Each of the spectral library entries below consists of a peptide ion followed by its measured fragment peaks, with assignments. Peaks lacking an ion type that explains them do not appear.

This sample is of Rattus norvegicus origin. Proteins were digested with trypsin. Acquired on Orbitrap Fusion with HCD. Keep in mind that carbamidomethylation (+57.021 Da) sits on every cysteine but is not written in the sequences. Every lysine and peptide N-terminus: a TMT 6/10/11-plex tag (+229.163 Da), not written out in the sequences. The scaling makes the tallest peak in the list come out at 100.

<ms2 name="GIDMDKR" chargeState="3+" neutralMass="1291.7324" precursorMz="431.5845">
<mz>158.092 175.119 230.170 258.179 259.197 266.692 287.192 372.281 389.727 400.276 447.240 515.303 515.351 630.378 646.345 761.370 876.444</mz>
<I>7 27 66 3 3 100 15 12 12 12 2 52 5 4 5 21 2</I>
<label>"y1-17" "y1" "whole tag" "y2-17^2+" "a1" "y2^2+" "b1" "a2" "y4^2+" "b2" "y5^2+" "b3" "y2-17" "y3-17" "b4" "b5" "y5-17"</label>
</ms2>
Estimated probability: 99%